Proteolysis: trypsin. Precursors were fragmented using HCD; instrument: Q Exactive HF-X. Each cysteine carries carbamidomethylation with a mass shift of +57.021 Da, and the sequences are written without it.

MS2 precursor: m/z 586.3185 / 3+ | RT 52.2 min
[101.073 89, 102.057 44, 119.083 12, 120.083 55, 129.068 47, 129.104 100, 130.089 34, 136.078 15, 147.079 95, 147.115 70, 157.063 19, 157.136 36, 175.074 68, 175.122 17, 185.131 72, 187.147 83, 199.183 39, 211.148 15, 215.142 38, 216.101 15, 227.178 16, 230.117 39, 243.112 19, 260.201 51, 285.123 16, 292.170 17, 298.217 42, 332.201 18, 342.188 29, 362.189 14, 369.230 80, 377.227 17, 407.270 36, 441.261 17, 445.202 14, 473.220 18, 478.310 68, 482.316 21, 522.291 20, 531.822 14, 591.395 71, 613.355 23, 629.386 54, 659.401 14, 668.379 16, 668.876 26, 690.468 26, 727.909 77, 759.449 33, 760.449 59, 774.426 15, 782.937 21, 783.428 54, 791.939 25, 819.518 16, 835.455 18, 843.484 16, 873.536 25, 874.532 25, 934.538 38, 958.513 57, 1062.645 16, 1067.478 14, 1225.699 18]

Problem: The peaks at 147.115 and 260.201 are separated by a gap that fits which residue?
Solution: The residue mass of leucine or isoleucine (L/I) is 113.084, which matches the gap of 113.086.

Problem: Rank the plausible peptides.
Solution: SSQTQYKDEVIAFLK
ID confidence: confident

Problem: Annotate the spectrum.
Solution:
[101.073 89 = Imm-Q, 102.057 44 = Imm-E, 119.083 12 = unassigned, 120.083 55 = Imm-F, 129.068 47 = unassigned, 129.104 100 = y1-18, 130.089 34 = y1-17, 136.078 15 = Imm-Y, 147.079 95 = a2, 147.115 70 = y1, 157.063 19 = b2-18, 157.136 36 = internal IA-28, 175.074 68 = b2, 175.122 17 = unassigned, 185.131 72 = internal IA, 187.147 83 = unassigned, 199.183 39 = unassigned, 211.148 15 = unassigned, 215.142 38 = unassigned, 216.101 15 = internal SQ, 227.178 16 = unassigned, 230.117 39 = internal QT, 243.112 19 = unassigned, 260.201 51 = y2, 285.123 16 = b3-18, 292.170 17 = internal YK, 298.217 42 = unassigned, 332.201 18 = internal IAF, 342.188 29 = unassigned, 362.189 14 = unassigned, 369.230 80 = unassigned, 377.227 17 = unassigned, 407.270 36 = y3, 441.261 17 = unassigned, 445.202 14 = unassigned, 473.220 18 = unassigned, 478.310 68 = y4, 482.316 21 = unassigned, 522.291 20 = unassigned, 531.822 14 = y9^2, 591.395 71 = y5, 613.355 23 = y10^2, 629.386 54 = unassigned, 659.401 14 = unassigned, 668.379 16 = y11-18^2, 668.876 26 = y11-17^2, 690.468 26 = y6, 727.909 77 = y12^2, 759.449 33 = unassigned, 760.449 59 = unassigned, 774.426 15 = unassigned, 782.937 21 = y13-18^2, 783.428 54 = y13-17^2, 791.939 25 = y13^2, 819.518 16 = unassigned, 835.455 18 = y14^2, 843.484 16 = unassigned, 873.536 25 = unassigned, 874.532 25 = unassigned, 934.538 38 = y8, 958.513 57 = unassigned, 1062.645 16 = y9, 1067.478 14 = b9, 1225.699 18 = y10]
Probably mixed in: TLDDVFIPPR, 2+, precursor 586.83. Ions: y1 175.12, b2 215.14, y3 369.23, b4 445.20, y4 482.32, y5 629.39, y7 843.48, y8 958.51